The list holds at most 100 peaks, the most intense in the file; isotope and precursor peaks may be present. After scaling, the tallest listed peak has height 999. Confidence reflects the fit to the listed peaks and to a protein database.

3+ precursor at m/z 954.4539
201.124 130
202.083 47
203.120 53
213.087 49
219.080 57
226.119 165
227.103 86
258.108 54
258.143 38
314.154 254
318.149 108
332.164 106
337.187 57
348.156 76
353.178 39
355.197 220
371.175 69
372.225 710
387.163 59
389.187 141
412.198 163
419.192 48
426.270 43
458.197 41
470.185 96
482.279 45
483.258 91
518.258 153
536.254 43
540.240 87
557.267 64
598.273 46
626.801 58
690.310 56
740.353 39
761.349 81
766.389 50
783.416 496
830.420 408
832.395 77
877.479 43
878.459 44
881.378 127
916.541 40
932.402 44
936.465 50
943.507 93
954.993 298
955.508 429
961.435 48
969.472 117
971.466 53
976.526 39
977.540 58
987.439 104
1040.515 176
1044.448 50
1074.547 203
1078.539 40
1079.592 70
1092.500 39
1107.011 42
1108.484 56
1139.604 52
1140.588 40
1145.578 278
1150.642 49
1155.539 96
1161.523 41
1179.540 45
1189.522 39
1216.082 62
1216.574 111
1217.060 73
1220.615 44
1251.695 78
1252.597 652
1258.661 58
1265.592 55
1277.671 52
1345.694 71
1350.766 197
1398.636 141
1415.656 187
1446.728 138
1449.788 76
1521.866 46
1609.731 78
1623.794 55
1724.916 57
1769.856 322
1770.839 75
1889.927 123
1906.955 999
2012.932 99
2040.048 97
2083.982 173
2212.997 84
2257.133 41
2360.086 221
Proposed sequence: ISMVAFEAAGDPEKYPDAGEPWQPQK [0.99]
Chemical formula: C129H189N31O41S
Bond coverage: 16 of 25
From protein: Mycothiol S-conjugate amidase (mca2, A0ABY3YZN6)
Protein positions: 150-175
Neutral mass: 2860.340 Da
Order taken from the database: I1-S2, G10-D11, P12-K14, G19-E20, P21-Q23, P24-K26
Fragment matches:
b2: 201.124
internal DP: 213.087
internal SM: 219.080
internal QP: 226.119
internal PE: 227.103
internal AGE: 258.108
y2-NH3: 258.143
b3-H2O: 314.154
internal SMV: 318.149
b3: 332.164
internal AFE: 348.156
y3-NH3: 355.197
y3: 372.225
internal SMVA: 389.187
internal PWQ: 412.198
internal AFEA: 419.192
internal PDAGE: 470.185
y4-NH3: 483.258
internal PEKY: 518.258
y11 2+: 626.801
y6-NH3: 766.389
y6: 783.416
y8: 969.472
y17 2+: 971.466
y9: 1040.515
b11: 1092.500
y20 2+: 1107.011
y10: 1155.539
y22 2+: 1216.082
y22 2+ iso1: 1216.574
y11: 1252.597
y23 2+: 1265.592
y12-NH3: 1398.636
y12: 1415.656
b15: 1609.731
y15: 1769.856
y18: 2012.932
y19: 2083.982
y20: 2212.997
y21: 2360.086

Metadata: Organism of origin: Streptomyces rimosus subsp. rimosus. Sample conditions: material: cells. Digest: trypsin. Acquired on Q Exactive HF. Multiply charged fragments may be listed at their singly charged m/z, since the data were charge-deconvoluted.